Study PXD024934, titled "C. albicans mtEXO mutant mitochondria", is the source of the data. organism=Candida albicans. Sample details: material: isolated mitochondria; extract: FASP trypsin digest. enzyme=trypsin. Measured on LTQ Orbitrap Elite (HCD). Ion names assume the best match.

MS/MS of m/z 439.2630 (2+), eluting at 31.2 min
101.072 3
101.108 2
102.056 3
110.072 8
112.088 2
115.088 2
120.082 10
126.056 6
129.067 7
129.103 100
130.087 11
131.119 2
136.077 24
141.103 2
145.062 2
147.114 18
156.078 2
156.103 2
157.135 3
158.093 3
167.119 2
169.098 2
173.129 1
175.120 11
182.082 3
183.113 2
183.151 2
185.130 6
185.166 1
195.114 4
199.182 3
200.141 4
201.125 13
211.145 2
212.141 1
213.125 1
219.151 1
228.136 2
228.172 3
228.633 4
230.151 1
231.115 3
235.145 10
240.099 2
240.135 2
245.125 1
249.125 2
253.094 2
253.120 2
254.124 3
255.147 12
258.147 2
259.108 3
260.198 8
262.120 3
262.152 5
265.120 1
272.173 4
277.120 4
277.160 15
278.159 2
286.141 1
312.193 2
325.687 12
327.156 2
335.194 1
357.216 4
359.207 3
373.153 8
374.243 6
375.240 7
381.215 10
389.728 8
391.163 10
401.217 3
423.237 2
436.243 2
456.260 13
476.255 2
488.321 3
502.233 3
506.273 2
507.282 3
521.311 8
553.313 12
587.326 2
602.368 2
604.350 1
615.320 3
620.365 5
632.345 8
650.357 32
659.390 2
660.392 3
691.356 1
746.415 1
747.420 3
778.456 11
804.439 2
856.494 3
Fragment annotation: 147.114 (y1), 260.198 (y2), 374.243 (y3), 521.311 (y4), 650.357 (y5), 778.456 (y6), 389.728 (y6++), 228.172 (b2), 357.216 (b3), 129.103 (y1-H2O), 130.087 (y1-NH3), 632.345 (y5-H2O), 381.215 (y6-NH3++), 211.145 (b2-NH3), 373.153 (int(EFN-H2O)), 391.163 (int(EFN)), 101.108 (K immonium), 102.056 (E immonium), 120.082 (F immonium)
Candidates, best first:
* VKEFNLK [99%]
Chemical formula: C41H68N10O11; Calculated monoisotopic mass: 876.5069 Da; Mass error: +5.2 ppm; Share of listed intensity explained: 46%; Observed mass: 876.511 Da